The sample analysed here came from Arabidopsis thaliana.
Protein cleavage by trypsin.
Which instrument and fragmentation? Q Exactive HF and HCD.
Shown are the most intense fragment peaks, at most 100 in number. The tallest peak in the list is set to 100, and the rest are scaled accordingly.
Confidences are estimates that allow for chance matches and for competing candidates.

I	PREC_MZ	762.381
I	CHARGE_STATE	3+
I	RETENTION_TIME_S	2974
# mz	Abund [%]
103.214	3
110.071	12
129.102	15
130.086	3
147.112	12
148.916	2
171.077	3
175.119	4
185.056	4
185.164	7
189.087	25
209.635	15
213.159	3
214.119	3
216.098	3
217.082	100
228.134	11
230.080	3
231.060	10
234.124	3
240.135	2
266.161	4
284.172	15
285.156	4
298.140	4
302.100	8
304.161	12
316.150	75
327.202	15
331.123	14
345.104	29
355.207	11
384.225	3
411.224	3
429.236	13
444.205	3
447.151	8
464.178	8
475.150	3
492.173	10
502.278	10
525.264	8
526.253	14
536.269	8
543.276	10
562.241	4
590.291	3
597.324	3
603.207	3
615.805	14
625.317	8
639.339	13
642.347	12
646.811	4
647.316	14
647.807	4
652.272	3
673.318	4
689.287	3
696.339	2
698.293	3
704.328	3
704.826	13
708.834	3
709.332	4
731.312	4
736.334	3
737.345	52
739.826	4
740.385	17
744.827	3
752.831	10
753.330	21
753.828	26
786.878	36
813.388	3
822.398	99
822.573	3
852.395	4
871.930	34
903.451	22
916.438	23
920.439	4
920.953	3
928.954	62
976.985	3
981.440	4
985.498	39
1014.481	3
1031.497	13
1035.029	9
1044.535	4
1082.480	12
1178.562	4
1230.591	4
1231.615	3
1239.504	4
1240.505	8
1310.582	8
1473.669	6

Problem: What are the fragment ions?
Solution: 217.082 (b(2)), 822.398 (y(15)^2), 316.150 (b(3)), 928.954 (y(17)^2), 737.345 (y(13)^2), 985.498 (y(18)^2), 786.878 (y(14)^2), 871.930 (y(16)^2), 189.087 (a(2)), 916.438 (y(7)), 327.202 (int(VLN)), 615.805 (y(10)^2), 526.253 (b(5)-NH3), 429.236 (b(4)), 304.161 (y(2)), 642.347 (b(6)), 228.134 (int(LN)), 543.276 (b(5)), 1035.029 (y(19)^2), 302.100 (int(DGE)), 525.264 (b(5)-H2O), 625.317 (b(6)-NH3), 185.164 (int(VL-CO)), 1473.669 (y(13)), 562.241 (y(4)), 709.332 (y(12)^2 iso1), 920.439 (y(17)-NH3^2), 175.119 (y(1)), 298.140 (b(3)-H2O), 1044.535 (y(8)), 1230.591 (y(10)), 285.156 (int(NVA)), 673.318 (y(11)^2), 384.225 (int(NVAV)), 214.119 (int(NV)), 213.159 (int(VL)), 813.388 (y(15)-H2O^2), 708.834 (y(12)^2), 411.224 (b(4)-H2O), 976.985 (y(18)-NH3^2)

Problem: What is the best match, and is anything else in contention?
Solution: SEVLNVAVGADGEKPKEEEER [secure]
Probably mixed in: SQDLTESLSDESSK/2 at m/z 763.35, with 147.112 (y(1)), 216.098 (b(2)), 331.123 (b(3)), 852.395 (y(8)), 981.440 (y(9)), 1082.480 (y(10))